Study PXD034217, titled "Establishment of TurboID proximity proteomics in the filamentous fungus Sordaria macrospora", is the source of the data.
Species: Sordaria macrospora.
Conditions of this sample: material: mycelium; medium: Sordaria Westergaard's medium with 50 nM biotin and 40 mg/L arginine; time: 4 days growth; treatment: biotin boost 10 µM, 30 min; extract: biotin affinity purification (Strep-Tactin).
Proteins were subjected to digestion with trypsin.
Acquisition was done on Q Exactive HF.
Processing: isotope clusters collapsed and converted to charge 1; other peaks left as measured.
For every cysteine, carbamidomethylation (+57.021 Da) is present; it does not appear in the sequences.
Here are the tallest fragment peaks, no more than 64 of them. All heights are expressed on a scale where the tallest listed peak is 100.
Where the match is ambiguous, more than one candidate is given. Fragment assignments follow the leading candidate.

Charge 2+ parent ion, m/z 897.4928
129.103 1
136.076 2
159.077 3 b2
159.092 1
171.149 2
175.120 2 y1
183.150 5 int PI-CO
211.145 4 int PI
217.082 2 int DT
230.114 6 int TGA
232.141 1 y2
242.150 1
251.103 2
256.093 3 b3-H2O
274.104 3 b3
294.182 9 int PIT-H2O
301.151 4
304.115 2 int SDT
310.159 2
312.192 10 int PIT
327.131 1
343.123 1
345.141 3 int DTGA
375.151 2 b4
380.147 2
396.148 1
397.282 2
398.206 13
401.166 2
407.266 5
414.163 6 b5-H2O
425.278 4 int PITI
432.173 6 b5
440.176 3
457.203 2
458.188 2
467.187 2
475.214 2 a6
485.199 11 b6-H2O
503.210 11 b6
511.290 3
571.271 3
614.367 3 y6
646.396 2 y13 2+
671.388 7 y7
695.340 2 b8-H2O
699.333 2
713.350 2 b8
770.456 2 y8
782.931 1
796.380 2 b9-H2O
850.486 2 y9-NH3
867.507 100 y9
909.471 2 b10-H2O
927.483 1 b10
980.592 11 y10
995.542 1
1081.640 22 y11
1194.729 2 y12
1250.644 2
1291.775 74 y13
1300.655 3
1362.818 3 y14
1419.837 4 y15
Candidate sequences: {"ASDTGAPITIPVGPATLGR": "99%"}
Modifications: none
Error: +1.5 ppm
Explained intensity: 83%
Protein match: ATP synthase subunit beta (SMACR_04164, A0A8S8ZKG8)
Taxon: Sordaria macrospora
Precursor neutral mass: 1792.971 Da